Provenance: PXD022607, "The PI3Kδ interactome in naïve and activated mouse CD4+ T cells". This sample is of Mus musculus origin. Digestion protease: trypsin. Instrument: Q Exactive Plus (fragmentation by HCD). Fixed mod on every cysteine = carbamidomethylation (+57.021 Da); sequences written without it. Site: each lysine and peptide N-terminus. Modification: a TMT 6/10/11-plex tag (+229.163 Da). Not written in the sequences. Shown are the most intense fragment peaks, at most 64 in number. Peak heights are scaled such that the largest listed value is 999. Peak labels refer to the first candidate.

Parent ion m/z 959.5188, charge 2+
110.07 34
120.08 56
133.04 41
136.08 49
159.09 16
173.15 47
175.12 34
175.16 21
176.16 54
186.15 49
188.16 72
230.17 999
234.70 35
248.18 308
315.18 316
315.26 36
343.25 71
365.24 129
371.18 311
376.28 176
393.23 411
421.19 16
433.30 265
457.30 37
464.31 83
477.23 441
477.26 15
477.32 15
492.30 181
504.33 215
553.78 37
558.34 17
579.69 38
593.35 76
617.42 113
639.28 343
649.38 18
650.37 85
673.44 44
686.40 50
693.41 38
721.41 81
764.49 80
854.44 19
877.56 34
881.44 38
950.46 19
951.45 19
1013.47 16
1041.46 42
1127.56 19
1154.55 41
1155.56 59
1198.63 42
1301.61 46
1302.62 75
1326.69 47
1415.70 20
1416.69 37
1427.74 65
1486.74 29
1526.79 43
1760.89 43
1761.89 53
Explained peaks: 376.28 is y1 +K; 433.30 is y2 +G; 504.33 is y3 +A; 617.42 is y4 +L; 764.49 is y5 +F; 877.56 is y6 +L; 393.23 is b1 +Y; 492.30 is b2 +V; 593.35 is b3 +T; 650.37 is b4 +G; 721.41 is b5 +A; 881.44 is b6 +C; 1041.46 is b7 +C; 1154.55 is b8 +L; 1301.61 is b9 +F; 365.24 is a1; 464.31 is a2; 693.41 is a5; 1013.47 is a7; 421.19 is int CLF; 120.08 is immonium F; 133.04 is immonium C(cam); 136.08 is immonium Y; 230.17 is intact tag
Top candidate: YVTGACCLFLAGK
Probability: 99%
Precursor mass error: -1.4 ppm
Explained intensity: 52%
Backbone bonds with an ion: 12 of 12
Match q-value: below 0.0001
Source protein: Cyclin-K (Ccnk, O88874)
Location: 93-105